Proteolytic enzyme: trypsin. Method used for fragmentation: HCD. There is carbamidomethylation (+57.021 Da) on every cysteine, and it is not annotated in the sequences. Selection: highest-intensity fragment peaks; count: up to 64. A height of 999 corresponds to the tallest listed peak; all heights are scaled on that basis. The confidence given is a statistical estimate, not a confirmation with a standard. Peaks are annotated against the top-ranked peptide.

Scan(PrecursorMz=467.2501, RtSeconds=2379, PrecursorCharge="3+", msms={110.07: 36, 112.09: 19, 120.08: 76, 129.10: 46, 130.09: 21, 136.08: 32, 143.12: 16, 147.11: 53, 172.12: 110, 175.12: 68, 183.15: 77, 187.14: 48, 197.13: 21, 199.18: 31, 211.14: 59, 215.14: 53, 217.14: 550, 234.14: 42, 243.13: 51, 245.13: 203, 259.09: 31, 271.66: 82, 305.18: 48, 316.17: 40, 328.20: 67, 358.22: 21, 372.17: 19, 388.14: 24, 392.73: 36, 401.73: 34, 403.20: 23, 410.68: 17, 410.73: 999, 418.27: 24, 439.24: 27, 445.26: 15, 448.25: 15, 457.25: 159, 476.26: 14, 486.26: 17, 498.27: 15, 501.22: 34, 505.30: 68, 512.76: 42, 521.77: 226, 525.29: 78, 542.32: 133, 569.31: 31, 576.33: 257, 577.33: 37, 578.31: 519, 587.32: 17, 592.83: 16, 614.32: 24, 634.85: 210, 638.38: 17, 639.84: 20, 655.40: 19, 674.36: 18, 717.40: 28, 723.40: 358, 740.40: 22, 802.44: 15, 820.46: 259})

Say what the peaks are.
mz,ion
112.09,R-NH3 immonium
175.12,y(1)
183.15,int(IP-CO)
211.14,int(IP)
215.14,int(LE-CO)
217.14,a(2)
243.13,int(LE)
245.13,b(2)
259.09,int(EE)
271.66,y(5)^2
328.20,y(6)^2
358.22,b(3)
372.17,int(LEE)
388.14,int(EEE)
392.73,y(7)^2
445.26,y(4)
457.25,y(8)^2
501.22,int(LEEE)
512.76,y(9)-H2O^2
521.77,y(9)^2
525.29,y(5)-NH3
542.32,y(5)
569.31,y(10)-H2O^2
578.31,y(10)^2
634.85,y(11)^2
638.38,y(6)-NH3
655.40,y(6)

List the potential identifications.
MLLEEEIPGGRR
ID confidence: 99%

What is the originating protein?
Abl interactor 2 (ABI2, Q9NYB9, Homo sapiens), residues 6 to 17 (not unique: other genes encoding it, 1).